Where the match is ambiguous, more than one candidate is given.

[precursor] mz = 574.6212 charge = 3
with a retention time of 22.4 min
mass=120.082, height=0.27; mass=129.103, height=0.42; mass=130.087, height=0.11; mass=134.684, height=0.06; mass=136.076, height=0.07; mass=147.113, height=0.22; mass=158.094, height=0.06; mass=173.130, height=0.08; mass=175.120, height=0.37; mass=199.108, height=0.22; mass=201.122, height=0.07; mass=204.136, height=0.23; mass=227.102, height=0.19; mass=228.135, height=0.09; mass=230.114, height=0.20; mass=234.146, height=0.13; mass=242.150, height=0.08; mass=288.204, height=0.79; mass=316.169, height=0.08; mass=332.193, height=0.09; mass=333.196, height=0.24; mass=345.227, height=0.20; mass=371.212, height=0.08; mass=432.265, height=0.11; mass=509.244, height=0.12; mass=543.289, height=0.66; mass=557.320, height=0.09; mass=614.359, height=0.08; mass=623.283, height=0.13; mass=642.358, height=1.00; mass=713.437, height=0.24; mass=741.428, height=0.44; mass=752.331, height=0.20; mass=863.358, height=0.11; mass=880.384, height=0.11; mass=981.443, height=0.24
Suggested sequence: RLSGEVVTQENSGMSK
Estimated confidence: confident
PTMs: none
Molecular formula: C69H120N22O27S
Calculated monoisotopic mass: 1720.8414 Da
Intensity explained: 58%
Cleavages seen: 9 of 15
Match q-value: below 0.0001
Neutral mass: 1720.842 Da
Order not shown by the fragments: R1-E5, S12-M14
Peaks accounted for: y1-18 129.103 | y1-17 130.087 | y1 147.113 | int. LS-28 173.130 | int. LS 201.122 | int. TQ 230.114 | y2 234.146 | b7^2 371.212 | y5 509.244 | b5 543.289 | y6 623.283 | b6 642.358 | a7 713.437 | b7 741.428 | y7 752.331 | y8-17 863.358 | y8 880.384 | y9 981.443

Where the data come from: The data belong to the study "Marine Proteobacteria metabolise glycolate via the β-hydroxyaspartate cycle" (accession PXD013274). This one is from Paracoccus denitrificans PD1222. Sample conditions: strain: PD1222; material: cells; time: mid-exponential phase; extract: SDS lysate, tryptic peptides (SP3). Digestion enzyme: trypsin. MS instrument: Q Exactive.